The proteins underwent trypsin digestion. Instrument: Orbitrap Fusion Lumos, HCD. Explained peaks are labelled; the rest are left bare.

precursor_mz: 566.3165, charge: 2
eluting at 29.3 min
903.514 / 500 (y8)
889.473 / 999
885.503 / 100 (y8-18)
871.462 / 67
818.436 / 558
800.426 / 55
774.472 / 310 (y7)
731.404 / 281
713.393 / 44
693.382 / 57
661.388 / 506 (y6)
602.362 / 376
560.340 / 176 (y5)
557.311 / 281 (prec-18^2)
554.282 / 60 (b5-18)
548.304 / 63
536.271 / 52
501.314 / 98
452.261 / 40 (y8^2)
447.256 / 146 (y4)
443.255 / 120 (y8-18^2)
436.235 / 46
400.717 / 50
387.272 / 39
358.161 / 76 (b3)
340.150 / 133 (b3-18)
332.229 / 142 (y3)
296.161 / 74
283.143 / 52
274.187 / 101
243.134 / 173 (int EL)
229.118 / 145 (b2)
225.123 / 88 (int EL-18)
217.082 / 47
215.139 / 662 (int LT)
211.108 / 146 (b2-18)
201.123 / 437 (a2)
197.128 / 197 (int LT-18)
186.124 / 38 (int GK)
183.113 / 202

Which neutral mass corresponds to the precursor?
1130.618 Da = 2 × (m/z − 1.00728).

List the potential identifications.
EVELTIDGKK (99%)

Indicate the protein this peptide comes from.
NADH-ubiquinone oxidoreductase 78 kDa subunit, mitochondrial (CTHT_0005960, G0RYA1, Chaetomium thermophilum), residues 40 to 49.

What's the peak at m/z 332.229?
Peak at m/z 332.229, assigned y3: the last 3 residues (GKK), charge 1+.

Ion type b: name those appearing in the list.
b2 and b3.